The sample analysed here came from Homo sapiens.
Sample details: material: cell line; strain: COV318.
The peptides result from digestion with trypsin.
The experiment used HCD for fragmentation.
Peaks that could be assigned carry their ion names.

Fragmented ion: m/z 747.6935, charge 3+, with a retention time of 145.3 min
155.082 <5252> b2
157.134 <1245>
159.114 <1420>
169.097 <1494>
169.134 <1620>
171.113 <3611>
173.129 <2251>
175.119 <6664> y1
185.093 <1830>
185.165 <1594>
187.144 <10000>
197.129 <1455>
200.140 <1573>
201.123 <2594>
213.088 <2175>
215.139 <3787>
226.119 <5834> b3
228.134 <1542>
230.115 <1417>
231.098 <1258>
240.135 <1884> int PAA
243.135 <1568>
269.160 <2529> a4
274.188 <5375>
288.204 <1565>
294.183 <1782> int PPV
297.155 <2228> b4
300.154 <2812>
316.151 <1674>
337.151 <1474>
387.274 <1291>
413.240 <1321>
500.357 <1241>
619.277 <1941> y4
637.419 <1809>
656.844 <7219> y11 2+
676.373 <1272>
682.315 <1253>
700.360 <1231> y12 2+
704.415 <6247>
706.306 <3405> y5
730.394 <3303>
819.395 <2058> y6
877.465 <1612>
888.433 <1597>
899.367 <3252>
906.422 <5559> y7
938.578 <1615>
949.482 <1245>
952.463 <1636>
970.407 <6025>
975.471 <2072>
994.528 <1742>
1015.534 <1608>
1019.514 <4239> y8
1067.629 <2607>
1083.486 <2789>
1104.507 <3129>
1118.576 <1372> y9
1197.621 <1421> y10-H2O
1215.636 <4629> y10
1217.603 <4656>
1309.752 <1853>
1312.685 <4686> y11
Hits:
* GPAAEEEASSPPVLSLSHFC[Carbamidomethyl]R, 99%
Modifications: carbamidomethylation on C20
Calculated mass: 2240.0532 Da
Share of listed intensity explained: 37%
Precursor neutral mass: 2240.059 Da